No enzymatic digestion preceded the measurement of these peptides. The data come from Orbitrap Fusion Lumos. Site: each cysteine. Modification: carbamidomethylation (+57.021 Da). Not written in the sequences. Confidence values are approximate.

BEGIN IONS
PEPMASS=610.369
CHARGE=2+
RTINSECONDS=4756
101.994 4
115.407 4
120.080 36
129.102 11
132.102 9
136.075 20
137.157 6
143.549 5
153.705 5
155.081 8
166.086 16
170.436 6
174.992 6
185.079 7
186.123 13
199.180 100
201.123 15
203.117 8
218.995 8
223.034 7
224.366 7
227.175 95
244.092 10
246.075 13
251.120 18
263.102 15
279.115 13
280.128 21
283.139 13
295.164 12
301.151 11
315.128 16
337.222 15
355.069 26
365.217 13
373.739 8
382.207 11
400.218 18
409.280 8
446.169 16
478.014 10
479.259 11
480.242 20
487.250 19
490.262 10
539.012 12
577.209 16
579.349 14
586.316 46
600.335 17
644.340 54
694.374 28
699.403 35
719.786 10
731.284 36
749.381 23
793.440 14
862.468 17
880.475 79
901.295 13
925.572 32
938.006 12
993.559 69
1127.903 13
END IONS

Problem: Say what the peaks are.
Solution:
mz,ion
199.18,a2+
227.18,b2+
880.48,y8+
993.56,y9+
925.57,b9+
694.37,y6+
136.08,Imm-Y
400.22,internal-VDGK
862.47,y8-H2O+
579.35,y5+
793.44,y7+
295.16,y2+
301.15,internal-DGK
132.10,y1+
409.28,b4-H2O+

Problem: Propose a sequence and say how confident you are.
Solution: ILISVDGKVYL (confidence 99%)

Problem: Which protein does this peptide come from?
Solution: STE20-related kinase adapter protein alpha (STRADA, Q7RTN6, Homo sapiens), residues 201 to 211.

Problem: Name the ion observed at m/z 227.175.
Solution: m/z 227.175 is labelled b2+, which refers to the first 2 residues (IL), charge 1+.

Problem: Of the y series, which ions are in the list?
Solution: y1, y2, y5, y6, y7, y8 and y9.

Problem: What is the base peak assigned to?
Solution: The ion a2+ gives the peak at m/z 199.180; it corresponds to the first 2 residues (IL), charge 1+, minus CO.